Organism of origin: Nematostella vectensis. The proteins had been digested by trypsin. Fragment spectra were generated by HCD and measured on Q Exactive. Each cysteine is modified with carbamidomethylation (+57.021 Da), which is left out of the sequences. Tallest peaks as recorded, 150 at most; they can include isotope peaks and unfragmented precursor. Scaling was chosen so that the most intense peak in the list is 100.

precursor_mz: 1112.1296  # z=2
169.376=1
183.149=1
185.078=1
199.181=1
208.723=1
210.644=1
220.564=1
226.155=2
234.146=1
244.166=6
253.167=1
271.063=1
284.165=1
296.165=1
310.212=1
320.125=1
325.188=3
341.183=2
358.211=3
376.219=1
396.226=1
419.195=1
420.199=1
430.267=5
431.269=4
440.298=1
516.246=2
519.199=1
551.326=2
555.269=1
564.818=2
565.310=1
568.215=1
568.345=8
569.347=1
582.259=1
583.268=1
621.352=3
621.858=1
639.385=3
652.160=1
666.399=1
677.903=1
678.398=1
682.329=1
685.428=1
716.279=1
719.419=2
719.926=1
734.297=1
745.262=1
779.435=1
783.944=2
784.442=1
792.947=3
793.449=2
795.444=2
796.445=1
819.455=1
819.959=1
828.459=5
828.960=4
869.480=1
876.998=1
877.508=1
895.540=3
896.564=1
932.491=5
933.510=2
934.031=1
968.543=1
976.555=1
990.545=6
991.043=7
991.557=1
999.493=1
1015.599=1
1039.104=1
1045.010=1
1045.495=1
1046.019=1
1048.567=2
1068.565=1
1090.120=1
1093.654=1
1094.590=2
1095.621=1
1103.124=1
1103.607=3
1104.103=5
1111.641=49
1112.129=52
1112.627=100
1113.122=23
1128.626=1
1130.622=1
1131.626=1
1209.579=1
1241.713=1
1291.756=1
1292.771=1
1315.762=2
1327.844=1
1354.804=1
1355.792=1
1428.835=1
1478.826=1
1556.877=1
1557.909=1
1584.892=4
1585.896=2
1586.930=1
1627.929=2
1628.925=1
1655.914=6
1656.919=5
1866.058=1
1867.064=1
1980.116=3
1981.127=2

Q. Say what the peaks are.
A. y2 +PK at 244.166, y3 +N at 358.211, y5 +PL at 568.345, y6 +A at 639.385, y8 +TE at 869.480, y10 +LL at 1095.621, y12 +PV at 1291.756, y13 +H at 1428.835, y14^2 +E at 779.435, b4 at 440.298, b6 +PE at 666.399, b7 +E at 795.444, b8 +H at 932.491, b10 +PV at 1128.626, b10^2 at 564.818, b11 +L at 1241.713, b11^2 at 621.352, b12 +L at 1354.804, b12^2 at 677.903, b14 +TE at 1584.892, b14^2 at 792.947, b15 +A at 1655.914, b15^2 at 828.459, b16^2 +P at 876.998, b17 +L at 1866.058, b17^2 at 933.510, b18 +N at 1980.116, b18^2 at 990.545, y2-18 at 226.155, y3-17 at 341.183, y5-17 at 551.326, y18-18^2 at 968.543, b2-17 at 253.167, b13-18^2 at 719.419, b14-18^2 at 783.944, b15-18^2 at 819.455, a15 at 1627.929, precursor-18^2 at 1103.124, precursor-17^2 at 1103.607, precursor^2 at 1112.129, internal-PVL at 310.212, internal-PLN at 325.188, internal-APLN at 396.226, y5 M+1 at 569.347, b11^2 M+1 at 621.858, b12^2 M+1 at 678.398, b13-18^2 M+1 at 719.926, b14-18^2 M+1 at 784.442, b14^2 M+1 at 793.449, b7 M+1 at 796.445, b15-18^2 M+1 at 819.959, b15^2 M+1 at 828.960, b18^2 M+1 at 991.043, precursor-17^2 M+1 at 1104.103, precursor^2 M+1 at 1112.627, precursor^2 M+2 at 1113.122, b14 M+1 at 1585.896, a15 M+1 at 1628.925, b15 M+1 at 1656.919, b17 M+1 at 1867.064, b18 M+1 at 1981.127

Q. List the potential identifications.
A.
1) LRVAPEEHPVLLTEAPLNPK: 0.99

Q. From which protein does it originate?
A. Uncharacterized protein (NEMVEDRAFT_v1g188243, A7SCN8), residues 95 to 114; it is shared, with other genes numbering 5.

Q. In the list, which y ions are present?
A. y2, y3, y5, y6, y8, y10, y12, y13 and y14.

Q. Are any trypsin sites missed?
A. The enzyme failed to cut after R2, giving a count of 1.